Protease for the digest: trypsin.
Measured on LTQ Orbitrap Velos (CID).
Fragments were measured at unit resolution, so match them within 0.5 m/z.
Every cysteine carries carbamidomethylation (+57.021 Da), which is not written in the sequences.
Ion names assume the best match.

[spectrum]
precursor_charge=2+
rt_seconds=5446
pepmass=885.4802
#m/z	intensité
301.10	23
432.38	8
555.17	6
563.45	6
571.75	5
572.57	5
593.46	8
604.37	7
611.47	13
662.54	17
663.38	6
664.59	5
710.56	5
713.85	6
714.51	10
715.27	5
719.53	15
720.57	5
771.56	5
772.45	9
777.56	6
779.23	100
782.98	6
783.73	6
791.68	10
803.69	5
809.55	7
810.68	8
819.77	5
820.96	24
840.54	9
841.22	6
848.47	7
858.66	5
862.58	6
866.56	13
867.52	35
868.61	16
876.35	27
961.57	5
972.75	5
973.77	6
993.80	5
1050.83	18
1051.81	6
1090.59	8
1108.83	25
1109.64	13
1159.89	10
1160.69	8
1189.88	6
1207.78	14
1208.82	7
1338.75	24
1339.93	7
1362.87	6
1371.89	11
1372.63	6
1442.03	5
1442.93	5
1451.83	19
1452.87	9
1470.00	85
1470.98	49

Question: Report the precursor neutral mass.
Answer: A neutral mass of 1768.946 Da follows from (m/z − 1.00728) × 2.

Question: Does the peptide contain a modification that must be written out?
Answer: Nope.

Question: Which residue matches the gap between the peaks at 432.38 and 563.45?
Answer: Subtraction gives 131.07, which matches the residue mass of methionine (M) (131.04).

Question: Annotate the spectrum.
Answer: 301.10 -> y3 | 432.38 -> y4 | 563.45 -> y5 | 662.54 -> y6 | 777.56 -> y7 | 848.47 -> y8 | 961.57 -> y9 | 1159.89 -> y11 | 1371.89 -> y13 | 820.96 -> y15(2+) | 611.47 -> b5 | 710.56 -> b6 | 809.55 -> b7 | 993.80 -> b9 | 1108.83 -> b10 | 1207.78 -> b11 | 1338.75 -> b12 | 1470.00 -> b13 | 593.46 -> b5-H2O | 791.68 -> b7-H2O | 1189.88 -> b11-H2O | 1451.83 -> b13-H2O | 663.38 -> y6 M+1 | 1109.64 -> b10 M+1 | 1208.82 -> b11 M+1 | 1339.93 -> b12 M+1 | 1470.98 -> b13 M+1

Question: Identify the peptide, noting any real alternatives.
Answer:
#1 ELRPDVVLADVMMPGK, probability 90%